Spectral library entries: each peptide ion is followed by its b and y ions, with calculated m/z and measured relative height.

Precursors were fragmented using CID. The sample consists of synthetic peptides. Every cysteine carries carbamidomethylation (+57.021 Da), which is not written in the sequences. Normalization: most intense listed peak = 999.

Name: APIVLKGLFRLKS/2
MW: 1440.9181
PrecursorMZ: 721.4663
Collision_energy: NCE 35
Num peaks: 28
282.181 50 b3
311.718 10 b6^2
347.229 10 y3
381.250 120 b4
382.245 20 y6^2
474.803 20 y8^2
494.334 160 b5
503.330 70 y4
531.345 20 y9^2
548.355 50 b10^2
580.879 100 y10^2
604.898 70 b11^2
622.429 90 b6
637.421 60 y11^2
650.398 120 y5
668.945 999 b12^2
679.450 60 b7
685.948 120 y12^2
763.482 60 y6
792.534 60 b8
820.504 629 y7
939.603 50 b9
948.599 270 y8
1061.683 180 y9
1095.704 70 b10
1160.751 60 y10
1208.788 50 b11
1273.835 20 y11

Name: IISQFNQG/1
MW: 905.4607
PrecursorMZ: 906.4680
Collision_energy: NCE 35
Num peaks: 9
318.141 50 y3
442.266 80 b4
465.209 210 y4
589.334 390 b5
593.268 160 y5
680.300 709 y6
703.377 410 b6
793.384 30 y7
831.436 999 b7

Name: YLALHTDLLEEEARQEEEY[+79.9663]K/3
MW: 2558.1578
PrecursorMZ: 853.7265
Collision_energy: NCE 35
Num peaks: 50
260.096 20 y3^2
277.155 110 b2
324.617 70 y4^2
348.192 160 b3
390.142 170 y2
407.708 50 b7^2
453.168 20 y6^2
461.276 100 b4
464.250 20 b8^2
519.185 80 y3
520.792 20 b9^2
531.219 80 y7^2
566.737 140 y8^2
585.314 40 b10^2
598.335 100 b5
631.258 50 y9^2
648.228 90 y4
695.780 110 y10^2
699.382 110 b6
714.356 60 b12^2
749.875 90 b13^2
760.301 220 y11^2
777.270 60 y5
816.843 340 y12^2
827.925 629 b14^2
873.385 170 y13^2
891.955 150 b15^2
927.493 80 b8
930.899 200 y14^2
956.476 90 b16^2
981.422 679 y15^2
1020.997 110 b17^2
1040.578 150 b9
1049.952 999 y16^2
1061.430 50 y7
1085.519 360 b18^2
1106.494 430 y17^2
1132.467 110 y8
1142.012 639 y18^2
1169.620 70 b10
1198.554 180 y19^2
1207.033 260 b19^2
1261.510 30 y9
1298.663 60 b11
1390.552 20 y10
1427.705 30 b12
1498.742 30 b13
1632.679 10 y12
1654.844 10 b14
1745.763 20 y13

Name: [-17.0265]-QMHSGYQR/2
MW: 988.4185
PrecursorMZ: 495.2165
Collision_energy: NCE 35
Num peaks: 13
175.119 60 y1
303.178 110 y2
374.180 509 y6^2
380.139 509 b3
439.701 120 y7^2
466.241 110 y3
467.171 350 b4
523.262 559 y4
524.192 200 b5
610.294 999 y5
687.255 100 b6
747.353 40 y6
815.314 80 b7

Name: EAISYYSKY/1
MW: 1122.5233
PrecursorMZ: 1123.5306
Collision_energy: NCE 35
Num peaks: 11
397.208 340 y3
401.203 40 b4
560.271 849 y4
564.266 230 b5
723.335 519 y5
727.330 519 b6
810.367 999 y6
814.362 420 b7
923.451 440 y7
942.457 589 b8
994.488 290 y8

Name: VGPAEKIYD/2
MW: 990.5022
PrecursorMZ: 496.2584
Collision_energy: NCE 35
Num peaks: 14
291.666 10 b6^2
297.108 70 y2
418.213 999 y7^2
429.740 60 b8^2
446.724 110 y8^2
454.230 50 b5
538.287 20 y4
582.325 20 b6
667.330 30 y5
695.409 90 b7
738.367 20 y6
835.420 40 y7
858.472 60 b8
892.441 40 y8

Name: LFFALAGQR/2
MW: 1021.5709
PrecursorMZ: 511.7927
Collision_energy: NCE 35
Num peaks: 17
175.119 30 y1
261.160 290 b2
303.178 50 y2
360.199 639 y3
381.716 190 y7^2
408.228 140 b3
431.236 599 y4
455.251 40 y8^2
479.265 210 b4
544.320 340 y5
592.349 290 b5
615.357 300 y6
663.386 470 b6
720.408 40 b7
762.426 999 y7
848.466 50 b8
909.494 20 y8

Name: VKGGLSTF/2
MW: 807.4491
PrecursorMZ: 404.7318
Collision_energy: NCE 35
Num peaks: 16
166.086 619 y1
228.171 450 b2
267.134 270 y2
271.668 10 b6^2
285.192 10 b3
322.192 40 b7^2
342.214 30 b4
354.166 230 y3
355.198 330 y7^2
455.298 390 b5
467.250 30 y4
524.271 70 y5
542.330 270 b6
581.293 809 y6
643.377 999 b7
709.388 170 y7